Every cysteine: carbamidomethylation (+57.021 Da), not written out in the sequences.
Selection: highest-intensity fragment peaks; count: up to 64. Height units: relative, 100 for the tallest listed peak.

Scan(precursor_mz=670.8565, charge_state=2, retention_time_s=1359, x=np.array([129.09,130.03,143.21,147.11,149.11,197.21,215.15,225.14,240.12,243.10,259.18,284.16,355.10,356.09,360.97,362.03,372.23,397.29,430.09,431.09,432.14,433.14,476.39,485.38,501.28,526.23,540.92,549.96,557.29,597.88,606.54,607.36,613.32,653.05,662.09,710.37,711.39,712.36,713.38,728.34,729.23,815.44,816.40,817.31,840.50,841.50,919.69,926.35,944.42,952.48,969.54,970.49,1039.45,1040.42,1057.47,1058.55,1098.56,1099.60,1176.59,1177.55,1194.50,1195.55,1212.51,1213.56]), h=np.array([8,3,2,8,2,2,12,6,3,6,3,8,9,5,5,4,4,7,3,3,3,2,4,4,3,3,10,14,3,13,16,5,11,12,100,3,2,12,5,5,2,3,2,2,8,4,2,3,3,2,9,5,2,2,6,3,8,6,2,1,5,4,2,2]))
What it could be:
- ELEEKVSELHK, 0.99
PTMs: none
Molecular formula: C58H97N15O21
Error: +0.1 ppm
Intensity explained: 79%
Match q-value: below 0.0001
Observed mass: 1339.698 Da
Matched peaks:
m/z 662.09: p-H2O 2+
m/z 606.54: y10 2+
m/z 549.96: y9 2+
m/z 712.36: y6
m/z 215.15: a2
m/z 613.32: y5
m/z 540.92: y9-H2O 2+
m/z 355.10: b3-NH3
m/z 969.54: y8
m/z 284.16: y2
m/z 129.09: y1-H2O
m/z 147.11: y1
m/z 840.50: y7
m/z 1098.56: y9
m/z 397.29: y3
m/z 243.10: b2
m/z 225.14: b2-H2O
m/z 1099.60: y9 isotope
m/z 1057.47: b9
m/z 728.34: b6
m/z 713.38: y6 isotope
m/z 1194.50: b10
m/z 970.49: y8 isotope
m/z 1195.55: b10 isotope
m/z 372.23: b3
m/z 841.50: y7 isotope
m/z 485.38: y8 2+
m/z 1058.55: b9 isotope
m/z 944.42: b8
m/z 710.37: b6-H2O
m/z 501.28: b4
m/z 815.44: b7
m/z 926.35: b8-H2O
m/z 526.23: y4
m/z 1176.59: b10-H2O
m/z 1039.45: b9-H2O
m/z 816.40: b7 isotope
m/z 952.48: y8-NH3
m/z 729.23: b6 isotope

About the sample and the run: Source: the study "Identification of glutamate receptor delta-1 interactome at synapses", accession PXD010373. Sample from Mus musculus. Cleaved with trypsin. Spectra were acquired by HCD fragmentation; the instrument was Orbitrap Fusion Lumos. Fragment masses are of low resolution, good to about 0.5 m/z.